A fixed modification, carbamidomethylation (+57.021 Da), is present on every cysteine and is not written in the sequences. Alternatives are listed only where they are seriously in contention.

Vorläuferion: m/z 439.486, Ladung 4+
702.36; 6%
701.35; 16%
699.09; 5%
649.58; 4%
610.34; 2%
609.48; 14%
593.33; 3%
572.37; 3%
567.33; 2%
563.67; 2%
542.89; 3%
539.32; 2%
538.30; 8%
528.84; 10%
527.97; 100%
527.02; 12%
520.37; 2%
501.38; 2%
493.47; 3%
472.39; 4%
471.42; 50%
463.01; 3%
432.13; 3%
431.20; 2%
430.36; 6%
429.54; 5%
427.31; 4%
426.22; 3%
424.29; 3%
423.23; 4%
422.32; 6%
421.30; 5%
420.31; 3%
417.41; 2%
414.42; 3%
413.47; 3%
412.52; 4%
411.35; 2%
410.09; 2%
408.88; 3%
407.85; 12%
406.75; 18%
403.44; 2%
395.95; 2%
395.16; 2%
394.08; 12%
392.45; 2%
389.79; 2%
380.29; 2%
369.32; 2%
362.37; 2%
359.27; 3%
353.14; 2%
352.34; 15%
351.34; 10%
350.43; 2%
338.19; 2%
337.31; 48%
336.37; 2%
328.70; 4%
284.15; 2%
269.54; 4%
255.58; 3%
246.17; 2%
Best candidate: HITWYLDRPDVLAR
Conf.: 99%
Modified residues: none; Bonds covered: 4 of 13
Fragment assignments:
527.97,y9++
471.42,y8++
406.75,y10+++
701.35,b5
352.34,b3 or y9+++
609.48,y10++
351.34,b5++
538.30,b4
359.27,y3
539.32,b4 M+1

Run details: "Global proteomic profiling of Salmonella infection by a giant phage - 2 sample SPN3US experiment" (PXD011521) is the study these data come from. Proteolysis: trypsin. Measured on LTQ Orbitrap Velos. Fragment m/z values are accurate only to about 0.5.